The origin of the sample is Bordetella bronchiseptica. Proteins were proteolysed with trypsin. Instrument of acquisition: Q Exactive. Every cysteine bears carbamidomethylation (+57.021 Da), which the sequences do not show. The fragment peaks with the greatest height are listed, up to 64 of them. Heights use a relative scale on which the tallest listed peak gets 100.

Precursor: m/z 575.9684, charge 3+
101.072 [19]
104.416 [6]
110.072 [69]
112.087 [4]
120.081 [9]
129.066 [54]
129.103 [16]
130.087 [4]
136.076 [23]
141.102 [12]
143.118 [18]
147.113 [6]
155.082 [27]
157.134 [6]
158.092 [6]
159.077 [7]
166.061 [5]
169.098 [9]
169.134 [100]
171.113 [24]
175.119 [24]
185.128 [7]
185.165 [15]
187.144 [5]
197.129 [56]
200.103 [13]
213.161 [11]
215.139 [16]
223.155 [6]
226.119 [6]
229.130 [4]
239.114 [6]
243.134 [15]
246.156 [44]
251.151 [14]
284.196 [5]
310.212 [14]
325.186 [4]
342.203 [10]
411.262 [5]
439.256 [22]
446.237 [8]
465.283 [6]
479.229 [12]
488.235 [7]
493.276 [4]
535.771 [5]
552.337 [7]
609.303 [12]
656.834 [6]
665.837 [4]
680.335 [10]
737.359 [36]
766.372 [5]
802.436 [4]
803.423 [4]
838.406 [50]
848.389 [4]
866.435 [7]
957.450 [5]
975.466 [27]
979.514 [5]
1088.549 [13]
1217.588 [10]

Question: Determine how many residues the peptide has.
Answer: Number of residues: 17.

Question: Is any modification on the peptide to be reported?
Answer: None.

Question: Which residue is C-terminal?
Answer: It is arginine (R).

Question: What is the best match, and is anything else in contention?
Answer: AGAPVIELHTGAYAEAR, firm, 99%

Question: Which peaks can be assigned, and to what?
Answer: int(PV-CO) = 169.134; imm H = 110.072; int(PV) = 197.129; b2 = 129.066; y8 = 838.406; y2 = 246.156; y7 = 737.359; y9 = 975.466; y1 = 175.119; imm Y = 136.076; int(PVIE) = 439.256; a2 = 101.072; int(IE-CO) = 215.139; int(VI-CO) = 185.165; int(IE) = 243.134; int(LH) = 251.151; int(PVI) = 310.212; b3 = 200.103; y10 = 1088.549; y5 = 609.303; y9-H2O++ = 479.229; int(AP-CO) = 141.102; int(VI) = 213.161; y11 = 1217.588; y6 = 680.335; int(VIE) = 342.203; int(AP) = 169.098; y4 = 446.237; int(TG) = 159.077; int(PVIEL) = 552.337; y9++ = 488.235; y1-NH3 = 158.092; int(HT) = 239.114; y12-H2O++ = 656.834; int(LH-CO) = 223.155; int(GAP) = 226.119; y10-H2O++ = 535.771; y9-H2O = 957.450; y2-NH3 = 229.130; y12++ = 665.837; imm R-NH3 = 112.087; int(GAPV) = 325.186; int(IELH) = 493.276

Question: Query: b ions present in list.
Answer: b2 and b3.